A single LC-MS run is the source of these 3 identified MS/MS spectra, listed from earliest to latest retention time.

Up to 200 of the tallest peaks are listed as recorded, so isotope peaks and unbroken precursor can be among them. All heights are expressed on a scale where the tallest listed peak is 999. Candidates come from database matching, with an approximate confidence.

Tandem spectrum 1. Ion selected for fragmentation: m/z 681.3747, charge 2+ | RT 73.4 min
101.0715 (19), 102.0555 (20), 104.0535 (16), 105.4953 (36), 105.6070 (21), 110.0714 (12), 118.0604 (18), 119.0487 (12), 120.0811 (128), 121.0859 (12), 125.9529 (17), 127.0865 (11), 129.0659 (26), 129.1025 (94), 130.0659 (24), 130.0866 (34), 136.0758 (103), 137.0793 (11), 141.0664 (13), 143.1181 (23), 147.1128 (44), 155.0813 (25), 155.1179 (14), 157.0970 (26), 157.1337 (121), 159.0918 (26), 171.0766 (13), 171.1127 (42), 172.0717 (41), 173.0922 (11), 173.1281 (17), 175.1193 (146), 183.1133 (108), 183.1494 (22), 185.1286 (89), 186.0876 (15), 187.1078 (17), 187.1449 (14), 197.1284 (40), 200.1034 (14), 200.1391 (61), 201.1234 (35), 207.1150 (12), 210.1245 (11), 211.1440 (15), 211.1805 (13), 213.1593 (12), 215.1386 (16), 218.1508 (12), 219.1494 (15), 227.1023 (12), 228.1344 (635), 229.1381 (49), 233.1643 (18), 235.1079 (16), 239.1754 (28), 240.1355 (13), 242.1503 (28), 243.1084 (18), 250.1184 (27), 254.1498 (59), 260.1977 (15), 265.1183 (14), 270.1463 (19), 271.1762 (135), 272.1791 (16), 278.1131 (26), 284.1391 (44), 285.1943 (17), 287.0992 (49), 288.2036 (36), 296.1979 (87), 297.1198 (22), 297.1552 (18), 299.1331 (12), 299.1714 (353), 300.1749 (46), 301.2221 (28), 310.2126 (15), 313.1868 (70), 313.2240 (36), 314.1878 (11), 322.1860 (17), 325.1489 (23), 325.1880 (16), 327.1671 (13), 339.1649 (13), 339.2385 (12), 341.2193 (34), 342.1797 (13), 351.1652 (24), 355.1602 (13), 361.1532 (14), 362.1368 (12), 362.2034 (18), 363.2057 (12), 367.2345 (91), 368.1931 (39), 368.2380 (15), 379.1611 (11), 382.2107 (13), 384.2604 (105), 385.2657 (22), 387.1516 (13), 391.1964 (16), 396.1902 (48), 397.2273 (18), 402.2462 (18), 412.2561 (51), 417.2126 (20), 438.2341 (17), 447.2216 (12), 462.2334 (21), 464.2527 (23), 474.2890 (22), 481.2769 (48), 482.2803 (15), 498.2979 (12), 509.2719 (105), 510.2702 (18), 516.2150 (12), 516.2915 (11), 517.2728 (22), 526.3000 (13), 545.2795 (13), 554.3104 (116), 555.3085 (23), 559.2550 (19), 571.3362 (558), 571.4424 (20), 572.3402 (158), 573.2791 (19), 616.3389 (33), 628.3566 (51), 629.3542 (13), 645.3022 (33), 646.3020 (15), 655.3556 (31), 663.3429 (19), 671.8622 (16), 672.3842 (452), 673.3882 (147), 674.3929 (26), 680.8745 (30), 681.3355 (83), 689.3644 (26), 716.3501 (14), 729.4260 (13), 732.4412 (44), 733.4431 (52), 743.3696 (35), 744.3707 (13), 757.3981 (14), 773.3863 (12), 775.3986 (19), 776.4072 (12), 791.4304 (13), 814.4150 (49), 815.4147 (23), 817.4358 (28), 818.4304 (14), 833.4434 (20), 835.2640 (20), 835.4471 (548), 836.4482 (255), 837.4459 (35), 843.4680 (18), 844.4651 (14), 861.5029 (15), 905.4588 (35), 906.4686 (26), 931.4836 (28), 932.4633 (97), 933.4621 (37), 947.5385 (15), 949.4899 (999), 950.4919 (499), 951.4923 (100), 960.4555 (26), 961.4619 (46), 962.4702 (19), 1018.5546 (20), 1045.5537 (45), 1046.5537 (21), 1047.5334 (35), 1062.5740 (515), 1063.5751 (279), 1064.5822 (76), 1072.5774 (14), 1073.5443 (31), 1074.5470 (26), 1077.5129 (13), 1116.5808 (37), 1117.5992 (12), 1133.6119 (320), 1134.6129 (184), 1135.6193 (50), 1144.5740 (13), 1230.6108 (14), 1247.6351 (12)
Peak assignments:
mz,ion
175.1193,y1 +R
288.2036,y2 +L
571.3362,y4 +PW
672.3842,y5 +T
835.4471,y6 +Y
949.4899,y7 +N
1062.5740,y8 +L
1133.6119,y9 +A
129.0659,b2 +AG
228.1344,b3 +V
299.1714,b4 +A
412.2561,b5 +L
526.3000,b6 +N
689.3644,b7 +Y
1073.5443,b10 +TPW
271.1762,y2-NH3
554.3104,y4-NH3
655.3556,y5-NH3
817.4358,y6-H2O
931.4836,y7-H2O
932.4633,y7-NH3
1045.5537,y8-NH3
1116.5808,y9-NH3
210.1245,b3-H2O
509.2719,b6-NH3
773.3863,b8-NH3
101.0715,a2
200.1391,a3
384.2604,a5
671.8622,precursor-H2O++
680.8745,precursor++
129.1025,int. GV-CO
143.1181,int. VA-CO
157.0970,int. GV
157.1337,int. AL-CO
171.1127,int. VA
185.1286,int. AL
250.1184,int. NY-CO
265.1183,int. YT
278.1131,int. NY
284.1391,int. PW
341.2193,int. GVAL
361.1532,int. NYT-H2O
379.1611,int. NYT
391.1964,int. LNY
397.2273,int. PWL
462.2334,int. ALNY
136.0758,immonium Y
159.0918,immonium W
137.0793,immonium Y iso1
229.1381,b3 iso1
272.1791,y2-NH3 iso1
300.1749,b4 iso1
385.2657,a5 iso1
510.2702,b6-NH3 iso1
555.3085,y4-NH3 iso1
572.3402,y4 iso1
673.3882,y5 iso1
674.3929,y5 iso2
836.4482,y6 iso1
837.4459,y6 iso2
933.4621,y7-NH3 iso1
950.4919,y7 iso1
951.4923,y7 iso2
1046.5537,y8-NH3 iso1
1063.5751,y8 iso1
1064.5822,y8 iso2
1074.5470,b10 iso1
1134.6129,y9 iso1
1135.6193,y9 iso2
Candidate sequences:
1. AGVALNYTPWLR as its M+1 isotope: 99%
Chemical formula: C64H97N17O16
Intensity explained: 73%
Backbone bonds with an ion: 9 of 11
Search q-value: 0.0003
Precursor neutral mass: 1360.735 Da (M+1 peak)
Order not fixed by the main ion series: A1-G2, P9-W10

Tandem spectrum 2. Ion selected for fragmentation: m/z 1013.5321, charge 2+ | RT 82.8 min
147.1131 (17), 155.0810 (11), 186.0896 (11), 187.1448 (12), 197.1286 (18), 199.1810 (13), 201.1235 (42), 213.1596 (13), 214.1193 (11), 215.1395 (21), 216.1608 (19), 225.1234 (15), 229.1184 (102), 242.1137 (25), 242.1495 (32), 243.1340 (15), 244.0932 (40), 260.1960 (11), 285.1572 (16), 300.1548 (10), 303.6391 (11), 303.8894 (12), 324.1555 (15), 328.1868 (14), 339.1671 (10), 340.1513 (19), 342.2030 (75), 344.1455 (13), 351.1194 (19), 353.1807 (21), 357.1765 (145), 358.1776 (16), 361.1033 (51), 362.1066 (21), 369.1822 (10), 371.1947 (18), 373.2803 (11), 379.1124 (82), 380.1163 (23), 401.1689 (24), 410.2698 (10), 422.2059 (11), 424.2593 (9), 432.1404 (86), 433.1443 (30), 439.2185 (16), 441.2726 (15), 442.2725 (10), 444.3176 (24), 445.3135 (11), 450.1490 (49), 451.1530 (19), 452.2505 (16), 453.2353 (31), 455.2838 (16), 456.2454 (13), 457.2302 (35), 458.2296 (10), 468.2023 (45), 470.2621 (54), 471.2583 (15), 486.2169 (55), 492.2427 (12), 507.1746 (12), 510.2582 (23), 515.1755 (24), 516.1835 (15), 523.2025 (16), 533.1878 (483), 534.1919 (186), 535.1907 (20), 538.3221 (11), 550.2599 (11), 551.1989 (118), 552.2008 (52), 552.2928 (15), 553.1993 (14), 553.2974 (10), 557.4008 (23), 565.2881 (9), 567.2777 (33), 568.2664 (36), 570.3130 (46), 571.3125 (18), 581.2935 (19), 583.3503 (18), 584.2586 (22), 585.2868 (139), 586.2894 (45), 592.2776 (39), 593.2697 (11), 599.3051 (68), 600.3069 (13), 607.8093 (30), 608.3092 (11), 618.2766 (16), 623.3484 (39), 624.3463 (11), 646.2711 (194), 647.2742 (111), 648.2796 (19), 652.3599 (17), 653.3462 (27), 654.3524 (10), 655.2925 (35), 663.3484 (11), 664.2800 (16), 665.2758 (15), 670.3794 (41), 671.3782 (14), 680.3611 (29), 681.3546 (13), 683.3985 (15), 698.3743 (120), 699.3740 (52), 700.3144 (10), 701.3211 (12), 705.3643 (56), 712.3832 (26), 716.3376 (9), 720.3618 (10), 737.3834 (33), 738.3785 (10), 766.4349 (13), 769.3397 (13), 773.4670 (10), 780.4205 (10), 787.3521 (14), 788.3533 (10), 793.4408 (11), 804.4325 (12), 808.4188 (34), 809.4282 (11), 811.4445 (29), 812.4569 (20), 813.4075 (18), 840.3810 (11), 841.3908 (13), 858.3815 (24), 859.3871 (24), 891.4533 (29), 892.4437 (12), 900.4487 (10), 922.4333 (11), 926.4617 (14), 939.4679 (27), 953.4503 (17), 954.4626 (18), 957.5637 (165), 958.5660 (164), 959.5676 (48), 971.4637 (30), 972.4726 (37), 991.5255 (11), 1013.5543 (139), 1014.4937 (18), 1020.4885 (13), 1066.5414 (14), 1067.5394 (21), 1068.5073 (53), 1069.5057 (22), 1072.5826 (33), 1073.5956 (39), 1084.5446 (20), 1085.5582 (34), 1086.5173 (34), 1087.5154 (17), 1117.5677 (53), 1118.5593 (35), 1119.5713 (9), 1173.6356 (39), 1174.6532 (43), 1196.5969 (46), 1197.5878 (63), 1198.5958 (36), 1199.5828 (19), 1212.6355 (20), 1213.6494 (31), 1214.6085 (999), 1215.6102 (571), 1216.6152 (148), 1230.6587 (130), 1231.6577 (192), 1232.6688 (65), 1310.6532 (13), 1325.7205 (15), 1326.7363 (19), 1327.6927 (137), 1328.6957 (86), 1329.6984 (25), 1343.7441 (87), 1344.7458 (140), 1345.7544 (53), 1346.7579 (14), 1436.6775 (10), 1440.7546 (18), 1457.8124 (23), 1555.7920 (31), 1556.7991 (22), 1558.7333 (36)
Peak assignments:
mz,ion
147.1131,y1 +K
592.2776,y5
705.3643,y6 +L
804.4325,y7 +V
891.4533,y8 +S
1117.5677,y10 +PE
1214.6085,y11 +P
607.8093,y11++
1327.6927,y12 +I
1555.7920,y14 +DI
229.1184,b2 +VE
342.2030,b3 +L
470.2621,b4 +Q
585.2868,b5 +D
698.3743,b6 +I
1196.5969,y11-H2O
1197.5878,y11-NH3
1310.6532,y12-NH3
712.3832,y13-NH3++
452.2505,b4-H2O
453.2353,b4-NH3
567.2777,b5-H2O
568.2664,b5-NH3
680.3611,b6-H2O
681.3546,b6-NH3
793.4408,b7-H2O
201.1235,a2
670.3794,a6
324.1555,int. PPE
353.1807,int. ELQ-H2O
357.1765,int. LQD
371.1947,int. ELQ
486.2169,int. ELQD
510.2582,int. PPESV
358.1776,int. LQD iso1
586.2894,b5 iso1
608.3092,y11++ iso1
671.3782,a6 iso1
699.3740,b6 iso1
1198.5958,y11-NH3 iso1
1215.6102,y11 iso1
1216.6152,y11 iso2
1328.6957,y12 iso1
1329.6984,y12 iso2
1556.7991,y14 iso1
Candidate sequences:
1. VELQDIIPPESVLNAMEK as its M+1 isotope: 99%
Chemical formula: C89H149N21O30S
Intensity explained: 41%
Backbone bonds with an ion: 12 of 17
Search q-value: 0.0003
Precursor neutral mass: 2025.050 Da (M+1 peak)
Order not fixed by the main ion series: V1-E2, P9-E10, N14-E17

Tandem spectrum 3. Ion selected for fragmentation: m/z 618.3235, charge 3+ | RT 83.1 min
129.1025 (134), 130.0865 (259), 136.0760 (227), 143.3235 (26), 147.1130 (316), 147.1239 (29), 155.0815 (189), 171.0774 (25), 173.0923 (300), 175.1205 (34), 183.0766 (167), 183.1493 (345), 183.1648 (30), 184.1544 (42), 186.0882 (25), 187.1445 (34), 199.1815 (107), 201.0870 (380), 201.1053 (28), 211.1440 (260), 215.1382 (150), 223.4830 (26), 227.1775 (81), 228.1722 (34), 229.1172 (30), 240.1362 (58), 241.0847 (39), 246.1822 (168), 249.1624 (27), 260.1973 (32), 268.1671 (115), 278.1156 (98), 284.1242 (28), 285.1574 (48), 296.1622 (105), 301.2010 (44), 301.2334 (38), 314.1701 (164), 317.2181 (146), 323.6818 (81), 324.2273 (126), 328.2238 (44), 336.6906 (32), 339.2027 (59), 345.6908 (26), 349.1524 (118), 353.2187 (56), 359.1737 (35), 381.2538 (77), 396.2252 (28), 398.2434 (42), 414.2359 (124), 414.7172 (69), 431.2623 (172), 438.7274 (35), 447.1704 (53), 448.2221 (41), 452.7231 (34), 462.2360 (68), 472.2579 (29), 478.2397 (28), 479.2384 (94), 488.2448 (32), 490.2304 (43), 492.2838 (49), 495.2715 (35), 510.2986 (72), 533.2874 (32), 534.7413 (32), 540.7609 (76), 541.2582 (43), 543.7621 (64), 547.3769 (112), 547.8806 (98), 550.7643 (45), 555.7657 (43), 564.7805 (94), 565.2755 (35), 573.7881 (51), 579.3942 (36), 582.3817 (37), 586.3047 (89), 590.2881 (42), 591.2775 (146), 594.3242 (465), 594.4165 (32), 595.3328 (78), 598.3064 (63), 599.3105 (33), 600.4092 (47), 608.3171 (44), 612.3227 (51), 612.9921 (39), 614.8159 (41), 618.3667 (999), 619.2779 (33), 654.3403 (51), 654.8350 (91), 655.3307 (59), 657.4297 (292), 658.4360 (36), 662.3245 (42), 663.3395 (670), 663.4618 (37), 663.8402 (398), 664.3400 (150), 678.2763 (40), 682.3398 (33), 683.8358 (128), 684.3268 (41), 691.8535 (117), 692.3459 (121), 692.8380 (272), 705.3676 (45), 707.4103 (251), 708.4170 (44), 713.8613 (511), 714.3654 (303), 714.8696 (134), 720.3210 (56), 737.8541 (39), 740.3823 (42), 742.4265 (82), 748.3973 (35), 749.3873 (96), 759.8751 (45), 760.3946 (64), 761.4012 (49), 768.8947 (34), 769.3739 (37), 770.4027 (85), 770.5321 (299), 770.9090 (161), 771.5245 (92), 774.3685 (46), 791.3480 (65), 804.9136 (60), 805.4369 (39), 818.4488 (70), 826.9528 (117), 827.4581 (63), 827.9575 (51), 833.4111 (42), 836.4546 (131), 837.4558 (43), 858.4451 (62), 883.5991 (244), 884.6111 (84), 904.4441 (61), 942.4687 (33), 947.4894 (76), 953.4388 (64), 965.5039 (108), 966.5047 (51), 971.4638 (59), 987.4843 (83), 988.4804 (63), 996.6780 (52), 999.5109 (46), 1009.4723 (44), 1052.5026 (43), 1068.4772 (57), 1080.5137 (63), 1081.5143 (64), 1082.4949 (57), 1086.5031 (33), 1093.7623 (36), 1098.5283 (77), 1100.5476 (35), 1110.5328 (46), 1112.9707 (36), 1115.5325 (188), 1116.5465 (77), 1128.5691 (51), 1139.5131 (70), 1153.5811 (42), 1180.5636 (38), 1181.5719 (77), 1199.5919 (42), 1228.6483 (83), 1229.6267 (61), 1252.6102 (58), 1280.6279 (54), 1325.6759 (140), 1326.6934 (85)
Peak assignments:
mz,ion
147.1130,y1 +K
246.1822,y2 +V
317.2181,y3 +A
431.2623,y4 +N
594.3242,y5 +Y
707.4103,y6 +I
836.4546,y7 +E
987.4843,y8 +E[Cation:Na]
1115.5325,y9 +Q
614.8159,y10++ +I
1325.6759,y11 +P
663.3395,y11++
713.8613,y12++ +T
770.4027,y13++ +L
826.9528,y14++ +L
201.0870,b2 +EA
314.1701,b3 +L
129.1025,y1-H2O
130.0865,y1-NH3
228.1722,y2-H2O
414.2359,y4-NH3
345.6908,y6-NH3++
818.4488,y7-H2O
654.3403,y11-H2O++
654.8350,y11-NH3++
183.0766,b2-H2O
296.1622,b3-H2O
510.2986,b5-H2O
999.5109,b9-H2O
1128.5691,b10-H2O
173.0923,a2
612.3227,precursor-H2O+++
183.1493,int. PI-CO
186.0882,int. NA
187.1445,int. LT-CO
199.1815,int. LL-CO
211.1440,int. PI
215.1382,int. LT
227.1775,int. LL
278.1156,int. YN
285.1574,int. NAV
328.2238,int. LLT
339.2027,int. PIQ
349.1524,int. YNA
448.2221,int. YNAV
462.2360,int. IYNA
490.2304,int. PIQE[Cation:Na]
136.0760,immonium Y
184.1544,int. PI-CO iso1
595.3328,y5 iso1
655.3307,y11-NH3++ iso1
663.8402,y11++ iso1
664.3400,y11++ iso2
708.4170,y6 iso1
714.3654,y12++ iso1
714.8696,y12++ iso2
827.4581,y14++ iso1
827.9575,y14++ iso2
837.4558,y7 iso1
988.4804,y8 iso1
Candidate sequences:
1. EALLTPIQEEIYNAVK with a sodium ion in place of a proton (+21.982 Da) (unlocalised): 90%
Precursor neutral mass: 1851.949 Da

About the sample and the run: The analysed material came from Segatella baroniae B14. Recorded for this sample: strain: B14; material: cells; medium: M2-B. Digestion of the proteins employed trypsin. The mass spectrometer used was Q Exactive HF, with HCD as the fragmentation method.